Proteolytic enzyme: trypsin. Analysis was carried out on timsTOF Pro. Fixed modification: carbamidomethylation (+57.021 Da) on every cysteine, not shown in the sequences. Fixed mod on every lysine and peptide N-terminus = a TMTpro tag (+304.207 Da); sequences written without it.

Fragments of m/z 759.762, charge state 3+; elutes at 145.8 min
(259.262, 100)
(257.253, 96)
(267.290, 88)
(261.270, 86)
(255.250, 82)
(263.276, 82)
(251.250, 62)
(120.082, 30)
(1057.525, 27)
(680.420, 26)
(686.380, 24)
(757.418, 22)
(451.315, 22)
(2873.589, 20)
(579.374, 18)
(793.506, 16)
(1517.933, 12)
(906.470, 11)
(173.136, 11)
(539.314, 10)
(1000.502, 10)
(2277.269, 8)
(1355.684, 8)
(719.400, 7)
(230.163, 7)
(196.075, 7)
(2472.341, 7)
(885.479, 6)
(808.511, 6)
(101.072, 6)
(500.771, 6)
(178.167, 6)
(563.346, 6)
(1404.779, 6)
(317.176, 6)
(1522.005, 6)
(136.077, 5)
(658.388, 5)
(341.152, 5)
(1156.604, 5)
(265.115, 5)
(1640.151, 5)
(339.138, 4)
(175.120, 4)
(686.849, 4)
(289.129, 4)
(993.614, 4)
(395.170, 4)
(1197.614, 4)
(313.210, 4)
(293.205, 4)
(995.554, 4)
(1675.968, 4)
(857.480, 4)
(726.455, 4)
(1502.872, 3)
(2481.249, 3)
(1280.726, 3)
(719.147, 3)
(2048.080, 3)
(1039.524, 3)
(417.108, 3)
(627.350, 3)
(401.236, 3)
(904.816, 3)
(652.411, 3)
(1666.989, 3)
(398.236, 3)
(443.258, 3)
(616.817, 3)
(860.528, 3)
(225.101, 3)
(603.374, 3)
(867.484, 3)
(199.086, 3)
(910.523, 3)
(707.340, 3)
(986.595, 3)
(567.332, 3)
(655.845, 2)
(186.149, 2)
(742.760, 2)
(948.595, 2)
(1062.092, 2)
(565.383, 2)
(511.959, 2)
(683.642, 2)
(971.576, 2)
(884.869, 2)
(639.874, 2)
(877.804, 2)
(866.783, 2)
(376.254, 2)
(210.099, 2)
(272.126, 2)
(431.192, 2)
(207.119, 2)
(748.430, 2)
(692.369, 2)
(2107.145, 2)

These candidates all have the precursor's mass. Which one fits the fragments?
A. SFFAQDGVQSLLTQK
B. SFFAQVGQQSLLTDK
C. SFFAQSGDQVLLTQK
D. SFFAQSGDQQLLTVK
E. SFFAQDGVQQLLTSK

SFFAQDGVQSLLTQK, listed as A.

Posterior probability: 0.99
Peaks accounted for: F immonium (120.08), b7 (1057.53), y3 (680.42), b3 (686.38), b4 (757.42), y1 (451.32), y2 (579.37), y4 (793.51), b2 (539.31), b6 (1000.50), parent (2277.27), b5 (885.48), Q immonium (101.07), a3 (658.39), b8 (1156.60), y6 (993.61), a5 (857.48), y11-H2O (1502.87), b7-H2O (1039.52)